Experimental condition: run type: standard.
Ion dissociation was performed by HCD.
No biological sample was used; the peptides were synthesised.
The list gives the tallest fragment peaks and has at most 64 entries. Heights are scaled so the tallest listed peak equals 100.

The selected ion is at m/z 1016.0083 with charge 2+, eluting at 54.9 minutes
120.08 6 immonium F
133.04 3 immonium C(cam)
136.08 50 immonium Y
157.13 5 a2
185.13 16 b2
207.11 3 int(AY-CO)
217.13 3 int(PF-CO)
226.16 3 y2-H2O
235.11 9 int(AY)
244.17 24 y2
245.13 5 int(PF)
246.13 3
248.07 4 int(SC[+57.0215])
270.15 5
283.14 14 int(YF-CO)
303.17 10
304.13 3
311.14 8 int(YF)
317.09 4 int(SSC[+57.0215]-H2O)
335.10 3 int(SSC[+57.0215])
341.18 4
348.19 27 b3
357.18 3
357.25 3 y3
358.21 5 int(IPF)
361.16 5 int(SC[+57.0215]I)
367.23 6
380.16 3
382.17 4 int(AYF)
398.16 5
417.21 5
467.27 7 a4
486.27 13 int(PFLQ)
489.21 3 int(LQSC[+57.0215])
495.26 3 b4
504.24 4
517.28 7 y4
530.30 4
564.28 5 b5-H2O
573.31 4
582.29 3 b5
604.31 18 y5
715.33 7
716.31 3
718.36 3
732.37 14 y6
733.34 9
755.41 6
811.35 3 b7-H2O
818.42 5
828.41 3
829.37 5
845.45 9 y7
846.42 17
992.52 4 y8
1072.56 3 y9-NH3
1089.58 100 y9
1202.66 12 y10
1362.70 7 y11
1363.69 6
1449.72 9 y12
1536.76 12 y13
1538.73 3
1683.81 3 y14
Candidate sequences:
  LAYFSSC[+57.0215]IPFLQSC[+57.0215]LPK (0.99)
Modified residues: carbamidomethylation on C7 and carbamidomethylation on C14
Molecular formula: C94H143N21O25S2
Monoisotopic mass: 2030.0005 Da
Error: +0.7 ppm
Intensity explained: 77%
Cleavages seen: 14 of 16
Measured neutral mass: 2030.002 Da
Residues the ladder does not order: L1-A2, P16-K17